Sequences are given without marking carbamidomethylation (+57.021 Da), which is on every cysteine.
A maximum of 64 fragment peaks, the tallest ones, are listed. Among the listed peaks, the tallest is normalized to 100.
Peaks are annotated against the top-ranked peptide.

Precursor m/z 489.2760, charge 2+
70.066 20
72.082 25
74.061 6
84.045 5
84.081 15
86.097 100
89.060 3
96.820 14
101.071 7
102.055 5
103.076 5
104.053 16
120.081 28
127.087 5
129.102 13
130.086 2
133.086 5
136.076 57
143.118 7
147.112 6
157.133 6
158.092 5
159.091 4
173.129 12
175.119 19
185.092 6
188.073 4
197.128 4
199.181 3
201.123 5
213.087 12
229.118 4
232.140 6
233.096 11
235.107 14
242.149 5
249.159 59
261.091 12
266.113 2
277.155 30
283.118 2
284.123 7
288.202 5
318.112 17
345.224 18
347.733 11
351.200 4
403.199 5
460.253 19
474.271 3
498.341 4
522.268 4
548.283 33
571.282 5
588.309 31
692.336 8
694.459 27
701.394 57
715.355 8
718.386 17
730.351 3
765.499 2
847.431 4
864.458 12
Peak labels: y_1 (175.12), y_2 (232.14), y_3 (345.22), y_4 (460.25), y_5 (588.31), y_6 (701.39), y_6^2 (351.20), y_7 (864.46), b_2 (277.16), y_1-NH3 (158.09), y_5-NH3 (571.28), y_7-NH3 (847.43), a_2 (249.16), internal DI-CO (201.12), internal DI (229.12), internal LQ (242.15), imm(Q-NH3) (84.05), imm(L/I) (86.10), imm(Q) (101.07), imm(Y) (136.08)
First choice: LYLQDIGR (prob. 99%)
Modified residues: none; Theoretical neutral mass: 976.5342 Da; Precursor mass error: +3.3 ppm; Measured neutral mass: 976.537 Da

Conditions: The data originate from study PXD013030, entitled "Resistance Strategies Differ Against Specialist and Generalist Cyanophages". Sample conditions: organism: Synechococcus; treatment: uninfected. The sample was digested using trypsin. Peptides were fragmented with HCD and the spectra were recorded on Q Exactive.